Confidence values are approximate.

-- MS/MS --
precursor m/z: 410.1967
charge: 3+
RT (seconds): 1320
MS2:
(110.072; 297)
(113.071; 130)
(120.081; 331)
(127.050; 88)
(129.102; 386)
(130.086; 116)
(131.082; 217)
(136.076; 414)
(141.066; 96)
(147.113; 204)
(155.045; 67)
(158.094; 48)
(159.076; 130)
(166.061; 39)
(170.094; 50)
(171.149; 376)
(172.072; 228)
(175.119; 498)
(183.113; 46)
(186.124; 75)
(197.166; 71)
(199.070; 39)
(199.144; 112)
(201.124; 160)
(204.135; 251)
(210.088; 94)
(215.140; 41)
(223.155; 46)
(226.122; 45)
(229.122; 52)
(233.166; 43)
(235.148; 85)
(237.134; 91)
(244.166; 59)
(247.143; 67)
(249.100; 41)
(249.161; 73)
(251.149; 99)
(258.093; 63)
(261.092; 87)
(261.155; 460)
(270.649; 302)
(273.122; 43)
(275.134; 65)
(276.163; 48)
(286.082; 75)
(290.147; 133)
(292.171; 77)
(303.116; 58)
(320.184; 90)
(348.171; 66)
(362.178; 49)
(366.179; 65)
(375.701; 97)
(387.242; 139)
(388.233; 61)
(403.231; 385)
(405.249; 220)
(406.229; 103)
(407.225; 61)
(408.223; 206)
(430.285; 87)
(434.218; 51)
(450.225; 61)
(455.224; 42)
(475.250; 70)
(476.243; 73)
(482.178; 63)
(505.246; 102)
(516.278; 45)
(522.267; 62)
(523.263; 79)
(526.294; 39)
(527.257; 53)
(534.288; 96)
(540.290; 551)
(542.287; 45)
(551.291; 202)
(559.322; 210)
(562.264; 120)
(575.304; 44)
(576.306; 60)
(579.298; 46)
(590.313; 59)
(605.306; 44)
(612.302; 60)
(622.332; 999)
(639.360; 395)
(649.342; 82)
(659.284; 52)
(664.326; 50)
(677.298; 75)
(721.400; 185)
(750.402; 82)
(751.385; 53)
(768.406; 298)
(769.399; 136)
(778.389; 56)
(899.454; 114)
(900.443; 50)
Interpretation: GTGNMEVHLDR
Estimated probability: 99%
Precursor error: +1.3 ppm | Explained intensity: 37% | Observed mass: 1227.568 Da | Order not fixed by the main ion series: G1-T2, G3-N4
Peak labels: 175.119 [y1+]; 290.147 [y2+]; 403.231 [y3+]; 540.290 [y4+]; 270.649 [y4++]; 639.360 [y5+]; 320.184 [y5++]; 768.406 [y6+]; 450.225 [y7++]; 159.076 [b2+]; 158.094 [y1-NH3+]; 273.122 [y2-NH3+]; 523.263 [y4-NH3+]; 622.332 [y5-NH3+]; 375.701 [y6-H2O++]; 141.066 [b2-H2O+]; 131.082 [a2+]; 348.171 [internal EVH-H2O]; 366.179 [internal EVH]; 110.072 [imm(H)]
Looks chimeric with: KYIEDGNFGGK (3+, m/z 409.87): 147.113 [y1+]; 204.135 [y2+]; 261.155 [y3+]; 405.249 [b3+]; 408.223 [y4+]; 522.267 [y5+]

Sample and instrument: Sample details: organism: Paraescarpia echinospica with endosymbiont; material: trophosome; setting: deep-sea cold seep. Proteins were cut into peptides with trypsin. Acquired on LTQ Orbitrap.